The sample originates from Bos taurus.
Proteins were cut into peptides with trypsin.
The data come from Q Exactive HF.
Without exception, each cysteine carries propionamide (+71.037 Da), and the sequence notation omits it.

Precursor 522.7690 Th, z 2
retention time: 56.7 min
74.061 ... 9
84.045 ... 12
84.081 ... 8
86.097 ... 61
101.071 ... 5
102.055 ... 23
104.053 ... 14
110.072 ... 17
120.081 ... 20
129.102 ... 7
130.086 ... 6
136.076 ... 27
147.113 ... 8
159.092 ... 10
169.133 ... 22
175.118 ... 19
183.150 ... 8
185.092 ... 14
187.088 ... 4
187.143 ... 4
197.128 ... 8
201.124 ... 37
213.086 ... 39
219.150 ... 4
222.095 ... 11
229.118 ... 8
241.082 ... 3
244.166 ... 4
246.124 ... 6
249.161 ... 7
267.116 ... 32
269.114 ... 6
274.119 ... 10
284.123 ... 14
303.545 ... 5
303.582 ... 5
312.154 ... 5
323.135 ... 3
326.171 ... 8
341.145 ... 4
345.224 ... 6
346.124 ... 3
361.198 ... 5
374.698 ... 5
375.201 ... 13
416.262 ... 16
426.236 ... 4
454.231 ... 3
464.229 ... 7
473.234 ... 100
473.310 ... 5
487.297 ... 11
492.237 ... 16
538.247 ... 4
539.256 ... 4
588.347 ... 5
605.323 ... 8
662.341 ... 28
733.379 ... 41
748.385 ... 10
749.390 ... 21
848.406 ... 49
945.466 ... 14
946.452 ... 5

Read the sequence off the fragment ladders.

The precursor appears at m/z 522.7690 with charge 2+; its neutral mass is 1043.523 Da.

y ions read from the C-terminal end; the starting point is water plus a proton (19.018):
y1 175.118: +156.100 = R
y2 361.198: +186.080 = W
y3 492.237: +131.039 = M
y4 605.323: +113.086 = L/I
y5 662.341: +57.018 = G
y6 733.379: +71.038 = A
y7 848.406: +115.027 = D
y8 945.466: +97.060 = P
End of the y ladder to MH+: 99.06 = V

b-ion ladder, read starting at the N-terminus, from a single proton (1.007):
b2 197.128: +196.121 = possibly P + V
b3 312.154: +115.026 = D

We match the spectrum to VPDAGLMWR, calculated mass 1043.522 Da. The steps do not tell L from I, so the letters chosen there are not shown by the ladders.

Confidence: 99%
Annotated peaks: 86.097 -> Imm-L/I, 104.053 -> Imm-M, 159.092 -> Imm-W, 169.133 -> a2, 175.118 -> y1, 185.092 -> int(PD-CO), 197.128 -> b2, 213.086 -> int(PD), 284.123 -> int(PDA), 312.154 -> b3, 341.145 -> int(PDAG), 361.198 -> y2, 454.231 -> int(PDAGL), 464.229 -> y8-H2O 2+, 473.234 -> y8 2+, 492.237 -> y3, 605.323 -> y4, 662.341 -> y5, 733.379 -> y6, 848.406 -> y7, 945.466 -> y8
Probably mixed in: DLSWESEETAAAVR, 3+, precursor 521.91. Ions: 229.118 -> b2, 345.224 -> y3, 416.262 -> y4, 487.297 -> y5, 588.347 -> y6